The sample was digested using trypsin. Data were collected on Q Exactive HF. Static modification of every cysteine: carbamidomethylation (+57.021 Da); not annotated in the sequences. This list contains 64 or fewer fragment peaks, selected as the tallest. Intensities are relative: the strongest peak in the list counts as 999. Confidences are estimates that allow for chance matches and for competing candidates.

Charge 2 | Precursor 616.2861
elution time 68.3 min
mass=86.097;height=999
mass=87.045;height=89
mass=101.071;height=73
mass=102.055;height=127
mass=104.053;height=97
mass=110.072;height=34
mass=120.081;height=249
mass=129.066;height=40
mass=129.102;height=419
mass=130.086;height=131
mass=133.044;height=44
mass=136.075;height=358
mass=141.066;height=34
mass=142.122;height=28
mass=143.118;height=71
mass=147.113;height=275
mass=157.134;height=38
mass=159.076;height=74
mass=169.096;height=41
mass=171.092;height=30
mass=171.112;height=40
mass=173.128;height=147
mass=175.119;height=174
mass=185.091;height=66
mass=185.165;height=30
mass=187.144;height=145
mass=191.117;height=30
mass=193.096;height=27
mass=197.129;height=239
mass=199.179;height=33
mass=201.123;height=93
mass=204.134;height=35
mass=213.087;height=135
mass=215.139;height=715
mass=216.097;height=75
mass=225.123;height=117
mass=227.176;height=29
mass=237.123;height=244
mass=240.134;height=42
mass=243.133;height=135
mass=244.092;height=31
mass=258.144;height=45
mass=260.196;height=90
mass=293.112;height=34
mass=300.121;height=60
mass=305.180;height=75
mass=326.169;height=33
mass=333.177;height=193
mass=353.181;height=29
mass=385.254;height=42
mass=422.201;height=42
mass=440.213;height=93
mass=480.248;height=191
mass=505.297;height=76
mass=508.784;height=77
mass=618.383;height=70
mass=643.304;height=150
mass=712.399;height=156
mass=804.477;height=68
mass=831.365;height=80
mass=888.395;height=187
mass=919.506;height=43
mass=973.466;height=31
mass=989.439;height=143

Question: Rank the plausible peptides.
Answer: ELTGGMYFGEK
Posterior probability: 99%

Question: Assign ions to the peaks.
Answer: immonium L/I (86.097); a2+ (215.139); y1-H2O+ (129.102); immonium Y (136.075); y1+ (147.113); immonium F (120.081); y3+ (333.177); y4+ (480.248); y8+ (888.395); y5+ (643.304); y9+ (989.439); b2+ (243.133); y1-NH3+ (130.086); a1+ (102.055); b2-H2O+ (225.123); immonium M (104.053); b5-H2O+ (440.213); y7+ (831.365); internal TGG (216.097); internal TG (159.076); y2-H2O+ (258.144); internal TG-H2O (141.066); b3-H2O+ (326.169)

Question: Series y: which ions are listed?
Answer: y1, y3, y4, y5, y7, y8 and y9.

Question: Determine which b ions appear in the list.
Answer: b2.

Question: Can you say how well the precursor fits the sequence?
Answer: Calc. m/z 616.2868, error -1.2 ppm.